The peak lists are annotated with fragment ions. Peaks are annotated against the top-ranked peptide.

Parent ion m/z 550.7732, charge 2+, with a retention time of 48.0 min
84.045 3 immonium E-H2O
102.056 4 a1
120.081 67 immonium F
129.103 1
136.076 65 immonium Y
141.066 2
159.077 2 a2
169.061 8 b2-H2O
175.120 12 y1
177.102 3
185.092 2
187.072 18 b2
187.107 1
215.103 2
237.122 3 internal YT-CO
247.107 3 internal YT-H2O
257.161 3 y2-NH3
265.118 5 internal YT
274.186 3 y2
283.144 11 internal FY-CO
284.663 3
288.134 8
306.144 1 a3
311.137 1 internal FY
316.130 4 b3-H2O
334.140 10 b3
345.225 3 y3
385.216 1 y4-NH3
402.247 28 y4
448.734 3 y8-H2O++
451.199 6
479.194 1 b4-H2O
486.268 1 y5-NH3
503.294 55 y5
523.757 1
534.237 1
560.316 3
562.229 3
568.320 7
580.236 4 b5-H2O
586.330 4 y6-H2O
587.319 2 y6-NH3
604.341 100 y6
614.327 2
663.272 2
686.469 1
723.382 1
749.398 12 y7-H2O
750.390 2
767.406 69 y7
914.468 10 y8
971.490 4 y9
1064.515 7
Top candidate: EGFYTTGAVR 99%
Calculated mass: 1099.5298 Da
Error: +1.8 ppm
Matched intensity: 90%
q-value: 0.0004
Protein: Myelin proteolipid protein (PLP1, P60201)
Location: 89-98
Taxon: Homo sapiens
Residues whose order the peaks leave open: none

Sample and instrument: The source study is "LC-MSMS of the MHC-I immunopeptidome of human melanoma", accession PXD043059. Sample origin: Homo sapiens. The sample: extract: MHC class I immunoprecipitated peptides. Sample preparation did not include digestion with a protease. These spectra were measured on orbitrap.